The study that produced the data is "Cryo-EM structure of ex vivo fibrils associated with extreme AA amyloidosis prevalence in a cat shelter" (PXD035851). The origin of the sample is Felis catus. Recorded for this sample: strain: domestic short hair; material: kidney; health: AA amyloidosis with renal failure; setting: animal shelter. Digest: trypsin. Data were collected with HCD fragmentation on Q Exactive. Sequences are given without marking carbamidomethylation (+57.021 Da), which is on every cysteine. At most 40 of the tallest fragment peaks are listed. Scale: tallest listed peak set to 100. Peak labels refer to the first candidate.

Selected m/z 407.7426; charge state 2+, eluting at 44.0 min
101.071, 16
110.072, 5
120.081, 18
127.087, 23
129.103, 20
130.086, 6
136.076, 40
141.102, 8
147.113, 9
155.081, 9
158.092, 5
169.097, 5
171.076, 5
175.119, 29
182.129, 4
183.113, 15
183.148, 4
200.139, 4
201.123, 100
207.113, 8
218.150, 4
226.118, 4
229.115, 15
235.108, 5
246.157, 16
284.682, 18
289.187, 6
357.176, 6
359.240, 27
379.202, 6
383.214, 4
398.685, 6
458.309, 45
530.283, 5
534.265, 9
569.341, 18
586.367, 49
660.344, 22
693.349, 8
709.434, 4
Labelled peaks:
- y1 +R, 175.119
- y2 +A, 246.157
- y3 +L, 359.240
- y4 +V, 458.309
- y5 +Q, 586.367
- b2 +DL, 229.115
- b3 +Q, 357.176
- y1-NH3, 158.092
- y5-NH3, 569.341
- a2, 201.123
- Q immonium, 101.071
Candidates: {"DLQVLAR": "98%"}
PTMs: none
Formula: C35H63N11O11
Monoisotopic mass: 813.4709 Da
Share of listed intensity explained: 53%
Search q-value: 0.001